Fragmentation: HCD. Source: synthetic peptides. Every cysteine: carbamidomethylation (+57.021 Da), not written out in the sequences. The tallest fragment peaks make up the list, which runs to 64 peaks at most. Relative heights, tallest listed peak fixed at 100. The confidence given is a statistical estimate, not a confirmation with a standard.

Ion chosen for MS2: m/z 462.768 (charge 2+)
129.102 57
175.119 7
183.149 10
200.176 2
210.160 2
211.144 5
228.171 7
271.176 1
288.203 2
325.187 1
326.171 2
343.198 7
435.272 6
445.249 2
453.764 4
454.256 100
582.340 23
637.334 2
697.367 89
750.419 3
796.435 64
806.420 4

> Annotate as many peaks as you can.
175.119 = y1 | 288.203 = y2 | 435.272 = y3 | 582.340 = y4 | 697.367 = y5 | 796.435 = y6 | 228.171 = b2 | 343.198 = b3 | 637.334 = b5 | 750.419 = b6 | 271.176 = y2-NH3 | 210.160 = b2-H2O | 211.144 = b2-NH3 | 325.187 = b3-H2O | 326.171 = b3-NH3 | 200.176 = a2 | 453.764 = p-H2O++ | 454.256 = p-NH3++

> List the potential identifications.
{"KVDFFIR": 0.99}

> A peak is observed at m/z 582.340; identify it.
The ion y4 accounts for m/z 582.340: the last 4 residues (FFIR), charge 1+.

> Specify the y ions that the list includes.
y1, y2, y3, y4, y5 and y6.

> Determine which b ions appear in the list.
b2, b3, b5 and b6.

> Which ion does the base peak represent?
The peak at m/z 454.256 is the ion p-NH3++, which here means the whole peptide after loss of ammonia.